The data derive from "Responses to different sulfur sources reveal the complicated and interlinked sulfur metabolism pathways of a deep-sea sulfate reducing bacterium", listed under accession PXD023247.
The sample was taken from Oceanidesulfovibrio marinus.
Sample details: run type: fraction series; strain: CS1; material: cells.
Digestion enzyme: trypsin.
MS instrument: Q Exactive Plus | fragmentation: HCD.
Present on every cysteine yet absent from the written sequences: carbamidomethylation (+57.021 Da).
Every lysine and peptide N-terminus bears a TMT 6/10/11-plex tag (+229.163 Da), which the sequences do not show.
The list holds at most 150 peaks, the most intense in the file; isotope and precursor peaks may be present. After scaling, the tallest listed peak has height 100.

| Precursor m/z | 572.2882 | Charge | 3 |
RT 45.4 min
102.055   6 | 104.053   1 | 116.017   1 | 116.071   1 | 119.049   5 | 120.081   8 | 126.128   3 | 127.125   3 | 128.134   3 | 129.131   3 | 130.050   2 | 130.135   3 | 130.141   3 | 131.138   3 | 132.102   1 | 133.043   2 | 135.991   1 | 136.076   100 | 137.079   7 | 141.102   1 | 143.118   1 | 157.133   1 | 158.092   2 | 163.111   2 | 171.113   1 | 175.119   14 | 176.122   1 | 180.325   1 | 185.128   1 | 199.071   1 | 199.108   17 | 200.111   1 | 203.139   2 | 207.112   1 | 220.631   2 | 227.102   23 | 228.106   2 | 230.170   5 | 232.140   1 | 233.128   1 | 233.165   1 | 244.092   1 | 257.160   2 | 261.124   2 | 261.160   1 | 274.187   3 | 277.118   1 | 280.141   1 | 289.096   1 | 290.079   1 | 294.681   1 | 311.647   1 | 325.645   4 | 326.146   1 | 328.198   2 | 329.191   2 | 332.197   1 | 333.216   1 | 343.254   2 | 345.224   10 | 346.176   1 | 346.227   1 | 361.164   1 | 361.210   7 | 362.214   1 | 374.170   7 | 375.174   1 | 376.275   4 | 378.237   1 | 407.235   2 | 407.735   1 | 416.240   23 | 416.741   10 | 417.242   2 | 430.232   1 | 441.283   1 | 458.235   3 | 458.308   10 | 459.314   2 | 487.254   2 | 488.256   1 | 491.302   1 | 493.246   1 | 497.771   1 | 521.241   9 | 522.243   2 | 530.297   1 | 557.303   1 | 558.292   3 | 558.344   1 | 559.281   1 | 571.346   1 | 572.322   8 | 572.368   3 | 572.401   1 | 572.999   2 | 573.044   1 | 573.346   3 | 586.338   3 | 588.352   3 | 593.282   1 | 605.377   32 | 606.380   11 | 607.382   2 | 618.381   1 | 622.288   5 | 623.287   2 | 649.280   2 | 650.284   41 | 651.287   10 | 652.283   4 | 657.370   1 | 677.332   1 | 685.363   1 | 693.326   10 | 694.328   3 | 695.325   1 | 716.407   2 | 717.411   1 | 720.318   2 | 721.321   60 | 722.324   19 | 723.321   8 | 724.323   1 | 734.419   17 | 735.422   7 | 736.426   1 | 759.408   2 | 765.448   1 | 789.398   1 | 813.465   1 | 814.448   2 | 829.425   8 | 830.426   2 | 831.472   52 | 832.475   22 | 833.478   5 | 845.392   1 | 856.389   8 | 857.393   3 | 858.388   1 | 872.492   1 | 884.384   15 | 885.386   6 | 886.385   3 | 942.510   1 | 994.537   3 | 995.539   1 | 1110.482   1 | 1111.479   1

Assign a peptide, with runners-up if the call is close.
- MCEAYPEFLAVR: 0.99

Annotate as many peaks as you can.
mz,ion
175.119,y_1 +R
274.187,y_2 +V
345.224,y_3 +A
458.308,y_4 +L
605.377,y_5 +F
734.419,y_6 +E
831.472,y_7 +P
416.240,y_7(2+)
994.537,y_8 +Y
497.771,y_8(2+)
361.210,b_1 +M
521.241,b_2 +C
650.284,b_3 +E
721.321,b_4 +A
884.384,b_5 +Y
1110.482,b_7 +PE
158.092,y_1-17
257.160,y_2-17
328.198,y_3-17
441.283,y_4-17
588.352,y_5-17
294.681,y_5-17(2+)
716.407,y_6-18
813.465,y_7-18
814.448,y_7-17
407.235,y_7-18(2+)
333.216,a_1
493.246,a_2
622.288,a_3
693.326,a_4
856.389,a_5
143.118,internal AV-28
157.133,internal LA-28
171.113,internal AV
185.128,internal LA
199.108,internal PE-28
227.102,internal PE
233.128,internal YP-28
233.165,internal FL-28
261.124,internal YP
261.160,internal FL
277.118,internal EF
290.079,internal CE
332.197,internal FLA
374.170,internal PEF
487.254,internal PEFL
558.292,internal PEFLA
102.055,immonium E
104.053,immonium M
120.081,immonium F
133.043,immonium C(cam)
136.076,immonium Y
230.170,tag ion
126.128,reporter
127.125,reporter
128.134,reporter
129.131,reporter
130.135,reporter
130.141,reporter
131.138,reporter
137.079,immonium Y M+1
176.122,y_1 M+1
200.111,internal PE-28 M+1
228.106,internal PE M+1
346.227,y_3 M+1
362.214,b_1 M+1
375.174,internal PEF M+1
407.735,y_7-18(2+) M+1
416.741,y_7(2+) M+1
417.242,y_7(2+) M+2
459.314,y_4 M+1
488.256,internal PEFL M+1
522.243,b_2 M+1
606.380,y_5 M+1
607.382,y_5 M+2
623.287,a_3 M+1
651.287,b_3 M+1
694.328,a_4 M+1
695.325,a_4 M+2
717.411,y_6-18 M+1
722.324,b_4 M+1
723.321,b_4 M+2
724.323,b_4 M+3
735.422,y_6 M+1
736.426,y_6 M+2
832.475,y_7 M+1
833.478,y_7 M+2
857.393,a_5 M+1
885.386,b_5 M+1
886.385,b_5 M+2
995.539,y_8 M+1
1111.479,b_7 M+1

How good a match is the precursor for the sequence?
The expected m/z is 572.2880, making the error +0.4 ppm.

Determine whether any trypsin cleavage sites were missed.
The peptide contains none.

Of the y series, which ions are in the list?
y1, y2, y3, y4, y5, y6, y7 and y8.

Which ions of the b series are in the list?
b1, b2, b3, b4, b5 and b7.